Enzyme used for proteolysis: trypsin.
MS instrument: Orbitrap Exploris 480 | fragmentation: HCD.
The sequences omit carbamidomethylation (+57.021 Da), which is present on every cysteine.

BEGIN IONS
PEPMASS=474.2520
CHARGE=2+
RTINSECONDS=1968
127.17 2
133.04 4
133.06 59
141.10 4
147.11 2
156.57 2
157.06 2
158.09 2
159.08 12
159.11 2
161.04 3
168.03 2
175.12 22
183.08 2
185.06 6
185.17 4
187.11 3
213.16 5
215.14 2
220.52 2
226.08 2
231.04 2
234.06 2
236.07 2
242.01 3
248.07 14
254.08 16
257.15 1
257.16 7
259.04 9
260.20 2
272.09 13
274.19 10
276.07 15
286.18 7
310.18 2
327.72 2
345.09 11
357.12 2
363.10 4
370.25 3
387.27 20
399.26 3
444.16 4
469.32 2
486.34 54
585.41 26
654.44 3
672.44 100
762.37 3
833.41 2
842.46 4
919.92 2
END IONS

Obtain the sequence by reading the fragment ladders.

Converting the precursor at m/z 474.2520 (2+) to neutral mass gives 946.489 Da.

Stepping through the y ions from the C-terminus, beginning from water plus a proton (19.018):
y1 175.12: +156.10 = R
y2 274.19: +99.07 = V
y3 387.27: +113.08 = L/I
y4 486.34: +99.07 = V
y5 585.41: +99.07 = V
y6 672.44: +87.03 = S
From the last y ion to the intact peptide (MH+): 275.06 = a gap consistent with C(+57.02) + D

Reading the b ions from the N-terminus, with a proton (1.007) as the start:
b2 276.07: +275.06 = a gap consistent with C(+57.02) + D
b3 363.10: +87.03 = S

These steps get as far as [gap 275.06]SVVLVR, leaving the gaps open. L is written for L/I.

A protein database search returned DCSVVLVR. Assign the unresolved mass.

Gap 275.06 -> DC[Carbamidomethyl] (275.058)
Whole peptide: calculated 946.491 Da, measured 946.489.

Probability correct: 0.99
Identified fragments:
175.12  y1
274.19  y2
387.27  y3
486.34  y4
585.41  y5
672.44  y6
276.07  b2
363.10  b3
158.09  y1-NH3
257.16  y2-NH3
370.25  y3-NH3
469.32  y4-NH3
654.44  y6-H2O
327.72  y6-H2O++
345.09  b3-H2O
444.16  b4-H2O
248.07  a2
159.11  int(SV-CO)
185.17  int(VL-CO)
187.11  int(SV)
213.16  int(VL)
286.18  int(SVV)
399.26  int(SVVL)
133.04  imm. C(cam)